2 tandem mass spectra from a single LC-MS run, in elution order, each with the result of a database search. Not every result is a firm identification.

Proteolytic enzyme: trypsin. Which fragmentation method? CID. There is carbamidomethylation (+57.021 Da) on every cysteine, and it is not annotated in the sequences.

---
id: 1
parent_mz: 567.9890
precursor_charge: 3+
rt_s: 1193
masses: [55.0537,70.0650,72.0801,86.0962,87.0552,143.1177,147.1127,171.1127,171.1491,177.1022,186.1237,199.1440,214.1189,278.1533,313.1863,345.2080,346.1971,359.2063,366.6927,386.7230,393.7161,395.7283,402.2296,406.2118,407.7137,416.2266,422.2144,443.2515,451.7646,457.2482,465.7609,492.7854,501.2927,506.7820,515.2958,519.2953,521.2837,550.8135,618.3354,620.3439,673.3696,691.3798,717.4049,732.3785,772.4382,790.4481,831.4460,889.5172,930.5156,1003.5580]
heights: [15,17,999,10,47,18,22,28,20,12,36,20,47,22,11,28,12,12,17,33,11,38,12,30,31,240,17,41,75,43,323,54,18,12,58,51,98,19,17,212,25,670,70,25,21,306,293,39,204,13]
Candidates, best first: {"VNAHVPVNVVAT[Dehydrated]IQMK": 0.40, "something unlisted": 0.60}
Neutral mass: 1700.945 Da
Marked peaks: 70.07 [imm(P)], 72.08 [imm(V)], 86.10 [imm(L/I)], 87.06 [imm(N)], 143.12 [VA-CO internal], 147.11 [y1], 171.11 [VA internal], 171.15 [VV-CO internal], 186.12 [a2], 199.14 [VV internal], 214.12 [b2], 278.15 [y2], 313.19 [VNV internal], 359.21 [b7²⁺], 386.72 [y7²⁺], 406.21 [y3], 407.71 [b8-NH3²⁺], 416.23 [b8²⁺], 422.21 [b4], 457.25 [b9-NH3²⁺], 465.76 [b9²⁺], 506.78 [b10-NH3²⁺], 515.30 [b10²⁺], 519.30 [y4], 521.28 [b5], 550.81 [b11²⁺], 618.34 [b6], 673.37 [y6], 717.40 [b7], 772.44 [y7], 831.45 [b8], 930.52 [b9]

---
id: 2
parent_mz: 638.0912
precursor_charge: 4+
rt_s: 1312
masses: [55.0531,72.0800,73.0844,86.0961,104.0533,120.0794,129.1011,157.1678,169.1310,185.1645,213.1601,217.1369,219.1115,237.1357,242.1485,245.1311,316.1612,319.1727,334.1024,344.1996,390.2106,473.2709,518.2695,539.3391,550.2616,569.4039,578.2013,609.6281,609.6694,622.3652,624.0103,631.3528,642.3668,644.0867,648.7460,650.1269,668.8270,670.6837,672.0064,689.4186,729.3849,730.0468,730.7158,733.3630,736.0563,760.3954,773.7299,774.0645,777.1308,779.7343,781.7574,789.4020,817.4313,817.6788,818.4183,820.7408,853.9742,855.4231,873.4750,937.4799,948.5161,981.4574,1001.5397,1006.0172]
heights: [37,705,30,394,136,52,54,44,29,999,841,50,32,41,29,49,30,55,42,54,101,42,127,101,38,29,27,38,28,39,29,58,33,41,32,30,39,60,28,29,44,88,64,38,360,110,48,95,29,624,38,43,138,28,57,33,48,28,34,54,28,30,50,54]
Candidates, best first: {"VLMPVHTDADIDKIQLEIQAGSR": 0.99}
Modifications: none; Mass error: +1.5 ppm; Cleavages seen: 11 of 22; Neutral mass: 2548.336 Da
Marked peaks: 72.08 [imm(V)], 73.08 [imm(V) iso1], 86.10 [imm(L/I)], 104.05 [imm(M)], 185.16 [a2], 213.16 [b2], 217.14 [LM-CO internal], 237.14 [VH internal], 242.15 [IQ internal], 245.13 [LM internal], 319.17 [y3], 344.20 [b3], 390.21 [y4], 518.27 [y5], 550.26 [PVHTD internal], 631.35 [y6], 670.68 [y18³⁺], 736.06 [y20³⁺], 760.40 [y7], 779.73 [y21³⁺], 817.43 [y22³⁺], 873.48 [y8], 1001.54 [y9]